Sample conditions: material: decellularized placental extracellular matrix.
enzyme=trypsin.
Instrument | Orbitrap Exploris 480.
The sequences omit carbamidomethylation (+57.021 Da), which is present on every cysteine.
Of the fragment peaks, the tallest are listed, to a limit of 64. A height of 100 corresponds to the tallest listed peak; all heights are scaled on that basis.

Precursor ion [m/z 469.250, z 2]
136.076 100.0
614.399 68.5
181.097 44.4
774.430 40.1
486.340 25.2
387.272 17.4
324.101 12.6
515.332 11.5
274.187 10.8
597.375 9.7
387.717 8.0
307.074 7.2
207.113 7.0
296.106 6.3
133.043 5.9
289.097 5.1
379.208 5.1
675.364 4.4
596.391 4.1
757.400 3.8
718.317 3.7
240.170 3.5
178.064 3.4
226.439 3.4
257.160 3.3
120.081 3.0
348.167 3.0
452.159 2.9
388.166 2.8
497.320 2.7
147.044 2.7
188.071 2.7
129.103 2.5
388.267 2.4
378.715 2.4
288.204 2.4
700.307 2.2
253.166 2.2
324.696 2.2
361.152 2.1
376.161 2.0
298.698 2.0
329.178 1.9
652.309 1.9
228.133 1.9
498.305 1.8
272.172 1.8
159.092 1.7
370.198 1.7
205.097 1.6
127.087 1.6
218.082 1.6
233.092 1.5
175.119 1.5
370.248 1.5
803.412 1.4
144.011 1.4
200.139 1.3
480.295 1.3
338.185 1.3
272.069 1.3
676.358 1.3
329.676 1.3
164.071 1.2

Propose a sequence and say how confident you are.
YCNLLVR, probability 0.98

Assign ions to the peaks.
m/z 175.119: y1
m/z 274.187: y2
m/z 387.272: y3
m/z 614.399: y5
m/z 774.430: y6
m/z 387.717: y6²⁺
m/z 324.101: b2
m/z 257.160: y2-NH3
m/z 370.248: y3-NH3
m/z 597.375: y5-NH3
m/z 757.400: y6-NH3
m/z 379.208: y6-NH3²⁺
m/z 296.106: a2
m/z 200.139: internal-NL-CO
m/z 228.133: internal-NL
m/z 388.166: internal-CNL
m/z 133.043: C(cam) immonium
m/z 136.076: Y immonium